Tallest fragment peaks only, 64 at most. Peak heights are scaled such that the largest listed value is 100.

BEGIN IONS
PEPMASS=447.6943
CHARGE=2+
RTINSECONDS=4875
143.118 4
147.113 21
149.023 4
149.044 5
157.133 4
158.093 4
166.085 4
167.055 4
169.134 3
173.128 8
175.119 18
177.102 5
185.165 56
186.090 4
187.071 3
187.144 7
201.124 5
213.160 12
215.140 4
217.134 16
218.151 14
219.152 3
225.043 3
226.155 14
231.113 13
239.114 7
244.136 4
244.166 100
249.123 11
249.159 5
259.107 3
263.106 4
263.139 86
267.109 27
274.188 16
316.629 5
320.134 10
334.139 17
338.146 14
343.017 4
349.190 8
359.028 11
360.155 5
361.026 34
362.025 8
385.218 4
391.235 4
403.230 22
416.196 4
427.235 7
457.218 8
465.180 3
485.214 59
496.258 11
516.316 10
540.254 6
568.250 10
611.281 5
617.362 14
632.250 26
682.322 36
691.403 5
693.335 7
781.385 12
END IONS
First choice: HEAFM(+15.99)PF (firm, 98%)
Chemical formula: C42H55N9O11S
Calculated mass: 893.3742 Da
Error: -0.1 ppm
Bonds covered: 5 of 6
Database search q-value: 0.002
Neutral mass: 893.374 Da
Cleavage: one end was not made by the enzyme
Order not shown by the fragments: H1-E2
Assigned peaks:
* 166.085 = y1
* 239.114 = a2
* 263.139 = y2
* 267.109 = b2
* 316.629 = b5^2+
* 320.134 = b3-H2O
* 338.146 = b3
* 457.218 = a4
* 485.214 = b4
* 568.250 = b5-CH4SO
* 632.250 = b5

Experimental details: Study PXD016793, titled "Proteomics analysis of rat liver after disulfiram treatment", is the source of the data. Sample species: Rattus norvegicus. Sample conditions: strain: Sprague-Dawley; material: liver; treatment: none (standard diet alone); dose: 0 mg/kg body weight; medium: standard diet; time: 12 weeks. Peptides were produced with trypsin as the protease. Tandem mass spectra were obtained on Q Exactive by means of HCD fragmentation.